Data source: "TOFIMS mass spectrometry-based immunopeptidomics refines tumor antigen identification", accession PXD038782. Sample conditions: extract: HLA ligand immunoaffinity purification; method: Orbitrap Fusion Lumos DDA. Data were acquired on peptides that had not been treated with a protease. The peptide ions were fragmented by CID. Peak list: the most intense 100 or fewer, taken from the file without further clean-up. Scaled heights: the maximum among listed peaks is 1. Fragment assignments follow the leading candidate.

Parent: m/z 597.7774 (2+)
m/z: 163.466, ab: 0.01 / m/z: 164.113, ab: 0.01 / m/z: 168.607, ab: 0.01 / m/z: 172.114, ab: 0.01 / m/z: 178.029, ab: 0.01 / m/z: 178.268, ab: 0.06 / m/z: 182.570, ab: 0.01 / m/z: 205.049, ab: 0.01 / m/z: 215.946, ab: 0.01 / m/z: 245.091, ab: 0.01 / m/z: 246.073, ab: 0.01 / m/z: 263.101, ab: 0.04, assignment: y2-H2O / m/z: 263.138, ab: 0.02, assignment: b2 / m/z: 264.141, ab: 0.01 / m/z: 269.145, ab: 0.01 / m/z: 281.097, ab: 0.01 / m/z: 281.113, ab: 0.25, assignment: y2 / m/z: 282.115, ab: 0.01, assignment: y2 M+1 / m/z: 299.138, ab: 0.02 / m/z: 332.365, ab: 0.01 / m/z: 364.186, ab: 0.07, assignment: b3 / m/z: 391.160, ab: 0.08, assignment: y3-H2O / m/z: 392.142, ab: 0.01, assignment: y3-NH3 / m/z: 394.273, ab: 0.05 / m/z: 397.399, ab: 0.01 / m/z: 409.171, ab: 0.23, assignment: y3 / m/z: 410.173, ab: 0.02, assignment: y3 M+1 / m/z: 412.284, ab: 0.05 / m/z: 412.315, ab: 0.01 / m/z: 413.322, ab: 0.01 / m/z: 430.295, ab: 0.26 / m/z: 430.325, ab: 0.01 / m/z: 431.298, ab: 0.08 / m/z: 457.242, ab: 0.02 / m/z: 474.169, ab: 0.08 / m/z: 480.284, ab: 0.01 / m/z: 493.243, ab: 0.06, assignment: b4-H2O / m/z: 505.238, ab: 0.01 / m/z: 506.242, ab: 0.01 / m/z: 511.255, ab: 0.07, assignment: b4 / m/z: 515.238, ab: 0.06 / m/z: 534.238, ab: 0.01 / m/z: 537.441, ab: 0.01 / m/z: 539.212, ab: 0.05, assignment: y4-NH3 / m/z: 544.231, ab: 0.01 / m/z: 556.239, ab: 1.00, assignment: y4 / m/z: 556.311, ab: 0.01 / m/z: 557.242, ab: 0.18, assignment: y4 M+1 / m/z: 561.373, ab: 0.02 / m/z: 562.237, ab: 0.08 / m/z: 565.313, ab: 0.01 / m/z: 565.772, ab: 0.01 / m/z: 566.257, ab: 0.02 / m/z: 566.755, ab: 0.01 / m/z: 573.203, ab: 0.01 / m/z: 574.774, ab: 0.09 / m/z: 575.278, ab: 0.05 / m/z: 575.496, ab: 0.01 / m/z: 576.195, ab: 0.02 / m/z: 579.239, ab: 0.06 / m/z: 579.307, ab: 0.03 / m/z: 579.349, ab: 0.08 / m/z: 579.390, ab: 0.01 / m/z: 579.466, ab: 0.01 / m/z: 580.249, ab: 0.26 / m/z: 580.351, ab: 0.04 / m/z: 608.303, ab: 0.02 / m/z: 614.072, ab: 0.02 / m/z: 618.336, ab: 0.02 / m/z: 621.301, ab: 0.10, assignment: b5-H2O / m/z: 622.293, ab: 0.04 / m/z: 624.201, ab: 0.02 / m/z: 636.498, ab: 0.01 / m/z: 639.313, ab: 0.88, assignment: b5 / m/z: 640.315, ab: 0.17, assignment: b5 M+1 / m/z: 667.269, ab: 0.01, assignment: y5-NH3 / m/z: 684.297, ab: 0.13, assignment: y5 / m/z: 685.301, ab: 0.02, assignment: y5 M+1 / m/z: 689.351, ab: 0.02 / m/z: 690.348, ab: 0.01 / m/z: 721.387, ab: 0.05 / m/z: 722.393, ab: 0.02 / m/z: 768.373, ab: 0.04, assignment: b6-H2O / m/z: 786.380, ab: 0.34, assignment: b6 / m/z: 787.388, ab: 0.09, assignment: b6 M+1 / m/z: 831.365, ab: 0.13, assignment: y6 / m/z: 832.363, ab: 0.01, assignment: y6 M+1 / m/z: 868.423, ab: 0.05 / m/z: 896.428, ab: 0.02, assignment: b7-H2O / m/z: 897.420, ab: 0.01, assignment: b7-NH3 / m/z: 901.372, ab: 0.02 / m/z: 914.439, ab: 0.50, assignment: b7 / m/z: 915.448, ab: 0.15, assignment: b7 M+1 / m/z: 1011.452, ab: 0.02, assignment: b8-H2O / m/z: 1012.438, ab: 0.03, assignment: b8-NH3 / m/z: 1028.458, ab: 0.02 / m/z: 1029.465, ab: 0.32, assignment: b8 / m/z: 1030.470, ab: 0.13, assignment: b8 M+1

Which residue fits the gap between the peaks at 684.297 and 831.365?
A difference of 147.068 is observed; it matches phenylalanine (F), residue mass 147.068.

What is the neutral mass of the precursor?
It is 1193.540 Da, since (m/z − 1.00728) × 2 gives that value.

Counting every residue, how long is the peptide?
9 residues long.

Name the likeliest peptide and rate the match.
VYTFQFQDF
Conf.: 0.99